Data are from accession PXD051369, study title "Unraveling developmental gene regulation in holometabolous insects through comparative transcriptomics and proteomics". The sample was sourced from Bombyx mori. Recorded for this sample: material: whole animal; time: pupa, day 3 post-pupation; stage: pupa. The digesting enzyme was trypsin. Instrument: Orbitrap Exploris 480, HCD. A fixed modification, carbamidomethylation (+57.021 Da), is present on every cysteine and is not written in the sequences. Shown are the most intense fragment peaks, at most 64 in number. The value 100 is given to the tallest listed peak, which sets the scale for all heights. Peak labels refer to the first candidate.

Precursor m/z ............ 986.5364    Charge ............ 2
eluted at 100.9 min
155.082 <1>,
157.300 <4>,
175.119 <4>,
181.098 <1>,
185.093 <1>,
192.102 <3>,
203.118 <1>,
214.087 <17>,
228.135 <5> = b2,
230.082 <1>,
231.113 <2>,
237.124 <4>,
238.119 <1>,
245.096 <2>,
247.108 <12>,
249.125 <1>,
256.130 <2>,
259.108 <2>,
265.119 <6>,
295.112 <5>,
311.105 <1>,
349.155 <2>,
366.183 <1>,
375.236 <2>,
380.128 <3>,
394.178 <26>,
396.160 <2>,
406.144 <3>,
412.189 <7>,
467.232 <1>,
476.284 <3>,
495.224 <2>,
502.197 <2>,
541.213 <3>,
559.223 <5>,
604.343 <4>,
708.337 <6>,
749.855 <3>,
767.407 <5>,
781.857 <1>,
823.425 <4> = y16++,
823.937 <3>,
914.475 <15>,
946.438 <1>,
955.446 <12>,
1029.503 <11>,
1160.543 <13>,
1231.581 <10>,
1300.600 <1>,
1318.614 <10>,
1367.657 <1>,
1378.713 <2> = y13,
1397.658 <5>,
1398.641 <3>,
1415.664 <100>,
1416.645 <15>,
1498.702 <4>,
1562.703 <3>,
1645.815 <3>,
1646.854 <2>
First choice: INVPGISDNSEIITITGTK, about even
Another precursor seems to contribute: YTFM[Oxidation]PSAMDFYQTSLR, 2+, precursor 987.44. Ions: y1 = 175.119; b2 = 265.119; y3 = 375.236; b3 = 412.189; y4 = 476.284; b4 = 559.223; y5 = 604.343; y6 = 767.407; y7 = 914.475; y8 = 1029.503; y9 = 1160.543; y10 = 1231.581; y11 = 1318.614; y12 = 1415.664; y13 = 1562.703